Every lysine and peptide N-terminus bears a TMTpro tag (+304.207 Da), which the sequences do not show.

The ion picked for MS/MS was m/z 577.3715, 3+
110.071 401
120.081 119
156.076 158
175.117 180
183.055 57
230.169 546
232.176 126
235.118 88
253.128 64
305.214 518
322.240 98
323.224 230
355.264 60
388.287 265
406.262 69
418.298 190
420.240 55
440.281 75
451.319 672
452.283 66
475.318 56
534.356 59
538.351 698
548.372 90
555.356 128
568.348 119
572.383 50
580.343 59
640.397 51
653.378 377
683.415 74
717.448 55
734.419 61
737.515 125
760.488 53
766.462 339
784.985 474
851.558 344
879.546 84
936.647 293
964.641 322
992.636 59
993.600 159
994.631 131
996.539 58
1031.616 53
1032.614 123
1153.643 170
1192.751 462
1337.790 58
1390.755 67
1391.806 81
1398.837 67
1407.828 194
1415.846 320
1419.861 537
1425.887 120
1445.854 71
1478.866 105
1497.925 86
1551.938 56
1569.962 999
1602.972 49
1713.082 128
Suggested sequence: KNILDSK (highly likely)
PTMs: only the fixed ones
Monoisotopic mass: 1729.0920 Da
Matched intensity: 36%
Backbone bonds with an ion: 6 of 6
Observed mass: 1729.093 Da
Stretches of unproven order: none
Annotated peaks: 305.214 -> tag ion; 440.281 -> y5^2; 451.319 -> y1; 538.351 -> y2; 640.397 -> b6^2; 653.378 -> y3; 737.515 -> b1; 766.462 -> y4; 851.558 -> b2; 879.546 -> y5; 936.647 -> a3; 964.641 -> b3; 1192.751 -> b5

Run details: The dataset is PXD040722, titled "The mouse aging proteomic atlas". The sample derives from Mus musculus. Sample details: strain: C57BL/6J; genotype: wild type; mixed in run: ages 6, 15, 24 and 30 months. Proteins were cut into peptides with trypsin. The measurements were made on Orbitrap Fusion Lumos.